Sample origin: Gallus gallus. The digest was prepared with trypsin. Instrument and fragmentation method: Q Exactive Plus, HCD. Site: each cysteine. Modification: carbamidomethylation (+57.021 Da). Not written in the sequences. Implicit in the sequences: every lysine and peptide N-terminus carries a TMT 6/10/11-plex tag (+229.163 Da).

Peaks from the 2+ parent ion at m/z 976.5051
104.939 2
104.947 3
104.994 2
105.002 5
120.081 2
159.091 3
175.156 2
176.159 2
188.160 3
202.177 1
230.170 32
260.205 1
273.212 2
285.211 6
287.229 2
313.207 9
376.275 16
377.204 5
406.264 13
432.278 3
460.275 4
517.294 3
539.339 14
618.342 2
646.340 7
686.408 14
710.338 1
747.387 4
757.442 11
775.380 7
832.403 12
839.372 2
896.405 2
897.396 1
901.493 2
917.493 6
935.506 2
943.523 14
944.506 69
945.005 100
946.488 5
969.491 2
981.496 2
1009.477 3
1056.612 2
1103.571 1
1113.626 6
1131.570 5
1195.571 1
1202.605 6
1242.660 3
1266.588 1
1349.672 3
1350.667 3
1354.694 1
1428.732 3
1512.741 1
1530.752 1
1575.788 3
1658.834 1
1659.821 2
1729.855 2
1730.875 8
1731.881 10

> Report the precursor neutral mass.
Multiplying (m/z − 1.00728) by 2 gives a neutral mass of 1950.996 Da.

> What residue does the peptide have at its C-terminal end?
That is lysine (K).

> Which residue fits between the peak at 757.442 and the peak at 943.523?
It works out to 186.081, which fits tryptophan (W) (residue mass 186.079).

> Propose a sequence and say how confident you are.
M[Oxidation]FGEEGIWAFYK
Estimated probability: 0.99
Alternatives: none in contention

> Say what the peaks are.
376.275 y1, 539.339 y2, 686.408 y3, 757.442 y4, 943.523 y5, 1056.612 y6, 1113.626 y7, 1242.660 y8, 1428.732 y10, 1575.788 y11, 377.204 b1, 710.338 b4, 839.372 b5, 896.405 b6, 1009.477 b7, 1195.571 b8, 1266.588 b9, 1354.694 y9-NH3, 460.275 b2-CH4SO, 517.294 b3-CH4SO, 646.340 b4-CH4SO, 775.380 b5-CH4SO, 832.403 b6-CH4SO, 1131.570 b8-CH4SO, 1202.605 b9-CH4SO, 1349.672 b10-CH4SO, 1512.741 b11-CH4SO, 944.506 precursor-CH4SO++, 120.081 Imm-F, 159.091 Imm-W, 230.170 intact tag, 945.005 precursor-CH4SO++ isotope, 1350.667 b10-CH4SO isotope

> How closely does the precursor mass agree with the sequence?
The error is 0.0 ppm, given a calculated m/z of 976.5051.